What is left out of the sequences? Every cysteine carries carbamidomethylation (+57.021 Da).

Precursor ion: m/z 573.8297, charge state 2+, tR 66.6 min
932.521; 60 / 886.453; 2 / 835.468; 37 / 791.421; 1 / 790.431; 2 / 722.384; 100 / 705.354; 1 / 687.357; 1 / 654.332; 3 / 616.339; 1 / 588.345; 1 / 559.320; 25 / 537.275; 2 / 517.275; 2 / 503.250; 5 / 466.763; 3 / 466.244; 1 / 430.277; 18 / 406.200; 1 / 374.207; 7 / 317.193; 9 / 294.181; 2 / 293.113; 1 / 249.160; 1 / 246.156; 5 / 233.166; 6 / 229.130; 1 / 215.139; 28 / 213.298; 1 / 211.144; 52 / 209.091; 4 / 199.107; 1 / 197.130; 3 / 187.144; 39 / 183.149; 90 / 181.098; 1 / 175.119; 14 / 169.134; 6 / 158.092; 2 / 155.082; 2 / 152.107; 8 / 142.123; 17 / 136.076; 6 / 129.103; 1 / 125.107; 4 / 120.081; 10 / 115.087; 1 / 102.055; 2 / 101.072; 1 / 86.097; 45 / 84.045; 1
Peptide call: LTPLYELAAR
Match probability: 0.99
Other candidates: none
Precursor mass error: +0.3 ppm; Matched intensity: 88%; Backbone bonds with an ion: 8 of 9; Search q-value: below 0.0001; Residues whose order the peaks leave open: L1-T2
Peak identities: 722.384 y6, 183.149 int. PL-CO, 932.521 y8, 211.144 int. PL, 86.097 imm L/I, 187.144 a2, 835.468 y7, 215.139 b2, 559.320 y5, 430.277 y4, 175.119 y1, 317.193 y3, 374.207 int. PLY, 136.076 imm Y, 503.250 int. PLYE, 246.156 y2, 466.763 y8++, 197.130 b2-H2O, 102.055 imm E, 294.181 b3-H2O, 158.092 y1-NH3, 293.113 int. YE, 84.045 imm E-H2O, 181.098 int. TP-H2O, 229.130 y2-NH3, 406.200 int. LYE, 199.107 int. TP, 588.345 b5, 705.354 y6-NH3

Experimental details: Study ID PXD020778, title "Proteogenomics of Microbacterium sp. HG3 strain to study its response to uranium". The analysed material came from Microbacterium sp. Sample conditions: strain: HG3. The protease used was trypsin. Acquisition was done on Q Exactive HF.